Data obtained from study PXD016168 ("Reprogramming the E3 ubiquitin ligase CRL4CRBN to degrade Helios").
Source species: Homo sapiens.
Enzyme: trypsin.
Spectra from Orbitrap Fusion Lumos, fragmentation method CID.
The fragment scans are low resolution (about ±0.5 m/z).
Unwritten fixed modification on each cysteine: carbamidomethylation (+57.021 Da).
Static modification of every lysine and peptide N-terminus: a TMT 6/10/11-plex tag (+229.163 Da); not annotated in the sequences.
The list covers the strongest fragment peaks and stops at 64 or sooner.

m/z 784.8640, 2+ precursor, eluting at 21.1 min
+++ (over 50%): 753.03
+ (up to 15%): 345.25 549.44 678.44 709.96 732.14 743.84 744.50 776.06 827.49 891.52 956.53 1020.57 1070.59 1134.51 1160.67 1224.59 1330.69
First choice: DGNM(ox)VEENPYR
Estimated confidence: 90%
Chemical formula: C62[13C]4H102N17[15N]O24S; Calculated mass: 1567.7140 Da; Share of listed intensity explained: 18%; Bonds covered: 4 of 10; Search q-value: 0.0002; Protein's organism: Homo sapiens; Precursor neutral mass: 1567.713 Da; Stretches of unproven order: G2-E6, P9-R11
Annotation:
y4	549.44
y5	678.44
y10	1224.59
b1	345.25
b6	891.52
b7	1020.57
b8	1134.51
b5-H2O	744.50
precursor-H2O^2+	776.06